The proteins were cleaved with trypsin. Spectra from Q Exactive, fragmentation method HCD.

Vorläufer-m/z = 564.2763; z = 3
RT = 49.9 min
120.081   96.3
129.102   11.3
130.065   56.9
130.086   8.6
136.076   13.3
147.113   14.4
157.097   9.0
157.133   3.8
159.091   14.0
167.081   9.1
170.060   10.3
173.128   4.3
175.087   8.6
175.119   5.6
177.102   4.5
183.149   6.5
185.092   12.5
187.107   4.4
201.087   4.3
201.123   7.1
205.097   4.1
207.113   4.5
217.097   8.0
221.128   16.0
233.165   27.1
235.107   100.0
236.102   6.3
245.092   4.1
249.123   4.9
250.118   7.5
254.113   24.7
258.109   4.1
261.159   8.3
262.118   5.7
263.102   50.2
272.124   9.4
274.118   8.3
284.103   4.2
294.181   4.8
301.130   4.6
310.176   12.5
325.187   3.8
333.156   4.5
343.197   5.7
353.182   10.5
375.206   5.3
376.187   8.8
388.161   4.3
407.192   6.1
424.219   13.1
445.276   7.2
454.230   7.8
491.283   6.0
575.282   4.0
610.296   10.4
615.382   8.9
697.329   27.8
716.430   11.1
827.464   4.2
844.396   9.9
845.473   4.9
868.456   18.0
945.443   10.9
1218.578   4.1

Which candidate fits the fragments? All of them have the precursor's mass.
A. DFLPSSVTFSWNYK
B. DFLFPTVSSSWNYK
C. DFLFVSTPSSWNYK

Chosen: A (DFLPSSVTFSWNYK).

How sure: high, 99%
Labelled peaks: y1 at 147.113; y2 at 310.176; y3 at 424.219; y4 at 610.296; y5 at 697.329; y6 at 844.396; y7 at 945.443; y10 at 1218.578; b2 at 263.102; b3 at 376.187; y1-18 at 129.102; y1-17 at 130.086; y3-17 at 407.192; b2-18 at 245.092; a2 at 235.107; int(PS-28) at 157.097; int(PS-18) at 167.081; int(VT-28) at 173.128; int(PS) at 185.092; int(SV) at 187.107; int(VT) at 201.123; int(TF-28) at 221.128; int(FL-28) at 233.165; int(TF) at 249.123; int(PSS-18) at 254.113; int(FL) at 261.159; int(PSS) at 272.124; int(SW) at 274.118; int(WN) at 301.130; int(SWN) at 388.161; immonium F at 120.081; immonium Y at 136.076; immonium W at 159.091